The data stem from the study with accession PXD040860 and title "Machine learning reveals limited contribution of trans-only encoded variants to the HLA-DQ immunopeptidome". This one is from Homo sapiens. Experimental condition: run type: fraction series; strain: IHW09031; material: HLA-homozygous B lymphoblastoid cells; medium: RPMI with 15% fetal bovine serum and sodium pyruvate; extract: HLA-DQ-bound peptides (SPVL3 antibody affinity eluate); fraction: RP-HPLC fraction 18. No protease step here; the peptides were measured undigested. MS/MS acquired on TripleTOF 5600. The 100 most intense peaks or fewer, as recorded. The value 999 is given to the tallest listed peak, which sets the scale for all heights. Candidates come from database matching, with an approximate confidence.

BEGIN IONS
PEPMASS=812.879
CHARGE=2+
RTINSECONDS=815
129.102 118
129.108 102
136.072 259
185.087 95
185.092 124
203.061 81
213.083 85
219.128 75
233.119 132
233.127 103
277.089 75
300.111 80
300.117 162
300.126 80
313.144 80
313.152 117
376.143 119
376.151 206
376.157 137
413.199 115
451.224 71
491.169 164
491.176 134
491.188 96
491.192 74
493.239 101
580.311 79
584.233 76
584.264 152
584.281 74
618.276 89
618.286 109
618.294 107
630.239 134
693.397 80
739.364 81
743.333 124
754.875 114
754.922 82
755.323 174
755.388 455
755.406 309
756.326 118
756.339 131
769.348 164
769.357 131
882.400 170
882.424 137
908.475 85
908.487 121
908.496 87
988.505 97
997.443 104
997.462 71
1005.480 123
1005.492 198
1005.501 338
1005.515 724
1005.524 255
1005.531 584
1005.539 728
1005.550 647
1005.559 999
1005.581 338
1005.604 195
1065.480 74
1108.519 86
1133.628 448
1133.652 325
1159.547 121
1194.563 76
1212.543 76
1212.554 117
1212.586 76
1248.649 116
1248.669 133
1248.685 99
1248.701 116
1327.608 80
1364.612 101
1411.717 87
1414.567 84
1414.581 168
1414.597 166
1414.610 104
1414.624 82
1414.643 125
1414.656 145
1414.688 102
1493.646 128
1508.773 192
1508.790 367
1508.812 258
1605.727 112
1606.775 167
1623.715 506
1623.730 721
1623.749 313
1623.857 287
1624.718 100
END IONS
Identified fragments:
  413.199 b_4
  584.264 y_5
  618.286 b_12++
  739.364 b_14++
  743.333 b_7
  756.339 y_14++
  769.348 y_7
  882.424 y_8
  997.462 y_9
  1108.519 y_10-NH3
  1194.563 y_11-H2O
  1212.554 y_11
  1327.608 y_12
  1414.610 y_13
  1493.646 y_14-H2O
Hits:
1) LPSDSQDLGQHGLEE (90%)
PTMs: none
Chemical formula: C67H105N19O28
Calculated monoisotopic mass: 1623.7376 Da
Cleavages seen: 10 of 14
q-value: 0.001
Species: Homo sapiens
Measured neutral mass: 1623.743 Da
Order not shown by the fragments: S5-Q6, G9-Q10, H11-G12, L13-E14